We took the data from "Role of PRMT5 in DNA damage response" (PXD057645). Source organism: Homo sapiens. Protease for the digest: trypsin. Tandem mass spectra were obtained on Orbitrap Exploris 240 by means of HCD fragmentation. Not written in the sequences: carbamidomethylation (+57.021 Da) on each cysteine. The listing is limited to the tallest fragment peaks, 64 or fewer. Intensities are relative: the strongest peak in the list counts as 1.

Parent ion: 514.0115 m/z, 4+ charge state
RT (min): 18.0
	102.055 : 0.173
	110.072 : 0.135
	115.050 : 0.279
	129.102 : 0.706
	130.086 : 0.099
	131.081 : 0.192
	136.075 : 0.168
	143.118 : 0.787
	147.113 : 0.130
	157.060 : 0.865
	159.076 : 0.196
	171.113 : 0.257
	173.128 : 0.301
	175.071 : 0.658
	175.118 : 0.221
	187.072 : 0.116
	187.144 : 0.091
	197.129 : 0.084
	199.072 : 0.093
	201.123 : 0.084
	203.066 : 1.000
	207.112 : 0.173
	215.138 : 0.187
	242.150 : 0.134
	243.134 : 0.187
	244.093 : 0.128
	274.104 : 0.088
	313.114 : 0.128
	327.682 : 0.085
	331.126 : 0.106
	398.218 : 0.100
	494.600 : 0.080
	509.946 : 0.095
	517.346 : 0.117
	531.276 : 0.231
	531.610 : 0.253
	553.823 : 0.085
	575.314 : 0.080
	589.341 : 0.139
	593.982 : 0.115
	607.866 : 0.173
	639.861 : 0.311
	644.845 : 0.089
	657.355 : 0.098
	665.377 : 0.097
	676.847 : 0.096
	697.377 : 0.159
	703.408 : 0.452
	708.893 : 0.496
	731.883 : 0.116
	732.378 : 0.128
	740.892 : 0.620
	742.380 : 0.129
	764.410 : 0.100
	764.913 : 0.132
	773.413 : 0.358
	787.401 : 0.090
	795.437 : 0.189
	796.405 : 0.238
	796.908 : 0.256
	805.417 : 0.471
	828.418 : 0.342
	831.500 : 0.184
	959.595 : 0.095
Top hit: SDAGLESDTAM[+15.9949]KKGETLRK
Reliability: secure
Molecular formula: C83H145N25O33S
Theoretical neutral mass: 2052.0157 Da
Precursor error: +0.6 ppm
Share of listed intensity explained: 55%
Bond coverage: 14 of 18
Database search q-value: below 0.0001
Fragment ions:
	102.055 : 0.173 = Imm-E
	110.072 : 0.135 = ?
	115.050 : 0.279 = ?
	129.102 : 0.706 = y1-H2O+
	130.086 : 0.099 = y1-NH3+
	131.081 : 0.192 = ?
	136.075 : 0.168 = ?
	143.118 : 0.787 = ?
	147.113 : 0.130 = y1+
	157.060 : 0.865 = ?
	159.076 : 0.196 = ?
	171.113 : 0.257 = ?
	173.128 : 0.301 = ?
	175.071 : 0.658 = a2+
	175.118 : 0.221 = ?
	187.072 : 0.116 = ?
	187.144 : 0.091 = ?
	197.129 : 0.084 = ?
	199.072 : 0.093 = ?
	201.123 : 0.084 = ?
	203.066 : 1.000 = b2+
	207.112 : 0.173 = ?
	215.138 : 0.187 = ?
	242.150 : 0.134 = int AGL
	243.134 : 0.187 = ?
	244.093 : 0.128 = int DAG
	274.104 : 0.088 = b3+
	313.114 : 0.128 = b4-H2O+
	327.682 : 0.085 = ?
	331.126 : 0.106 = b4+
	398.218 : 0.100 = ?
	494.600 : 0.080 = ?
	509.946 : 0.095 = ?
	517.346 : 0.117 = y4+
	531.276 : 0.231 = ?
	531.610 : 0.253 = ?
	553.823 : 0.085 = y9++
	575.314 : 0.080 = ?
	589.341 : 0.139 = y10++
	593.982 : 0.115 = y16+++
	607.866 : 0.173 = y11-CH4SO++
	639.861 : 0.311 = y11++
	644.845 : 0.089 = ?
	657.355 : 0.098 = ?
	665.377 : 0.097 = y12-CH4SO++
	676.847 : 0.096 = ?
	697.377 : 0.159 = y12++
	703.408 : 0.452 = y6+
	708.893 : 0.496 = y13-CH4SO++
	731.883 : 0.116 = y13-H2O++
	732.378 : 0.128 = y13-NH3++
	740.892 : 0.620 = y13++
	742.380 : 0.129 = ?
	764.410 : 0.100 = ?
	764.913 : 0.132 = ?
	773.413 : 0.358 = y14-CH4SO++
	787.401 : 0.090 = ?
	795.437 : 0.189 = ?
	796.405 : 0.238 = y14-H2O++
	796.908 : 0.256 = y14-NH3++
	805.417 : 0.471 = y14++
	828.418 : 0.342 = ?
	831.500 : 0.184 = y7+
	959.595 : 0.095 = y8+